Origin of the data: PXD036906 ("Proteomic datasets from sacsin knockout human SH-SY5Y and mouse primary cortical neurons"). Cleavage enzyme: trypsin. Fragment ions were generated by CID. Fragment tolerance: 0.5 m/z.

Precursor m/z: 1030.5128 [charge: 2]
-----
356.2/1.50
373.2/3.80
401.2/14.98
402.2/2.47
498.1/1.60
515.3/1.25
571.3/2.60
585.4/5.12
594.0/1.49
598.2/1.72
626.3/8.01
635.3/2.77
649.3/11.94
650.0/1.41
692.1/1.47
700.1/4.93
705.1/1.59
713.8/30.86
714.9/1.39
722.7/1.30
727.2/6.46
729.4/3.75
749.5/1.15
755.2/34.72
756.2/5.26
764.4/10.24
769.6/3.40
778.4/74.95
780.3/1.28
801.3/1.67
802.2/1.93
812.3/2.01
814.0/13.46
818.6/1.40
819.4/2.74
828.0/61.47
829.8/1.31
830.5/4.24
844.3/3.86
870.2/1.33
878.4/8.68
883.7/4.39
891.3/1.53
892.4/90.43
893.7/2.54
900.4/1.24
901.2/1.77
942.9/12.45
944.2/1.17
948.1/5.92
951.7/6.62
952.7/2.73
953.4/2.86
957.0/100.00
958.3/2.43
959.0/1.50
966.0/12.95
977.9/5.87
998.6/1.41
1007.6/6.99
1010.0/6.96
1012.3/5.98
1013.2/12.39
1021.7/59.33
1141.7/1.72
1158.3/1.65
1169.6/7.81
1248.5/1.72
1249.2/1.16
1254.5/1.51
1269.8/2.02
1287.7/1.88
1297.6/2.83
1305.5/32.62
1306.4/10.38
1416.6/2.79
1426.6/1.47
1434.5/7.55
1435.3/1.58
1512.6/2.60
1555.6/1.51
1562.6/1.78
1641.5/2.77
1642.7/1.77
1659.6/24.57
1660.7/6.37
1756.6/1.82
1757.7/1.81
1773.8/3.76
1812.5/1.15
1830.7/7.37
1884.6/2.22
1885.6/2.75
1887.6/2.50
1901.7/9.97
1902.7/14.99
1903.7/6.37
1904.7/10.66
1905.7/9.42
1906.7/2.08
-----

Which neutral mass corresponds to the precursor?
The m/z less the proton mass (1.00728), all multiplied by 2, is 2059.011 Da.

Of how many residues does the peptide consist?
It contains 14 residues.

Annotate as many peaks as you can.
1305.5 → y9
1434.5 → y10
1659.6 → y12
830.5 → y12^2
1773.8 → y13
401.2 → b2
626.3 → b4
755.2 → b5
812.3 → b6
1169.6 → b7
1297.6 → b8
649.3 → b8^2
713.8 → b9^2
778.4 → b10^2
828.0 → b11^2
892.4 → b12^2
957.0 → b13^2
1416.6 → y10-18
1641.5 → y12-18
878.4 → y13-18^2
373.2 → a2
727.2 → a5
1021.7 → parent-18^2
402.2 → b2 M+1
756.2 → b5 M+1
1306.4 → y9 M+1
1660.7 → y12 M+1

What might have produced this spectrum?
[TMT6plex]-GNPQEGK[TMT6plex]QEEVEEE
Chance of being right: 99%

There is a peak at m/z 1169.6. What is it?
For m/z 1169.6, the assignment is b7: the first 7 residues (GNPQEGK), charge 1+.

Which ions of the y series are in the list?
y9, y10, y12 and y13.

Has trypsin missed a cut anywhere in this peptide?
Yes: after K7 (1 in all).